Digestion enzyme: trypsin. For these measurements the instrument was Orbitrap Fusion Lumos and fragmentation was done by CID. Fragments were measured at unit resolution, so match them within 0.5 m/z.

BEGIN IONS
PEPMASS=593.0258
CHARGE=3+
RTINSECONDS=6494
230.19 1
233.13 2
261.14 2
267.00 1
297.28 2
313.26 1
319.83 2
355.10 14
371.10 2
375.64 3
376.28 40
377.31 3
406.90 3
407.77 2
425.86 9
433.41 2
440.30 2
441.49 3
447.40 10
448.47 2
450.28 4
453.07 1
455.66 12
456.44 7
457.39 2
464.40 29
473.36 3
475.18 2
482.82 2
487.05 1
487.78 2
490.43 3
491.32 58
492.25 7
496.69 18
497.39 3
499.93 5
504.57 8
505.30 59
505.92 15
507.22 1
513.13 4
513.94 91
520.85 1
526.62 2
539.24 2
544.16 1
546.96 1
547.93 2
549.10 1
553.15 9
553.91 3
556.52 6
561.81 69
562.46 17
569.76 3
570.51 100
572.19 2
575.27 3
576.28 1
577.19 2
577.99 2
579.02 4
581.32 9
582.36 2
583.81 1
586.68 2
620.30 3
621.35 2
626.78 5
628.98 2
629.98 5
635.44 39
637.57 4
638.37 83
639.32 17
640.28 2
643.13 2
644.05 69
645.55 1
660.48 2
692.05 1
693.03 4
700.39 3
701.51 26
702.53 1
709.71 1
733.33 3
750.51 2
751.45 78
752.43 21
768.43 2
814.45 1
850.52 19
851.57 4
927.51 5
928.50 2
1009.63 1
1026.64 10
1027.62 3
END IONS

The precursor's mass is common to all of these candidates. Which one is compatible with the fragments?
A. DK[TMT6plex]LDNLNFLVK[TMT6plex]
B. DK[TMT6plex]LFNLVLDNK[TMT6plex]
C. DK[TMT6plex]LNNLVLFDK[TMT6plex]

C, that is, DK[TMT6plex]LNNLVLFDK[TMT6plex].

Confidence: very strong
Explained peaks: 570.51 b8^2+, 513.94 b7^2+, 638.37 y3, 751.45 y4, 644.05 b9^2+, 561.81 b8-H2O^2+ or b8-NH3^2+, 505.30 b7-H2O^2+ or b7-NH3^2+, 491.32 y2, 376.28 y1, 464.40 b6^2+, 701.51 b10^2+, 752.43 y4 M+1, 850.52 y5, 639.32 y3 M+1, 1026.64 b7, 425.86 y5^2+, 492.25 y2 M+1, 927.51 b6, 851.57 y5 M+1, 377.31 y1 M+1, 1027.62 b7 M+1, 700.39 b4, 539.24 y7^2+, 928.50 b6 M+1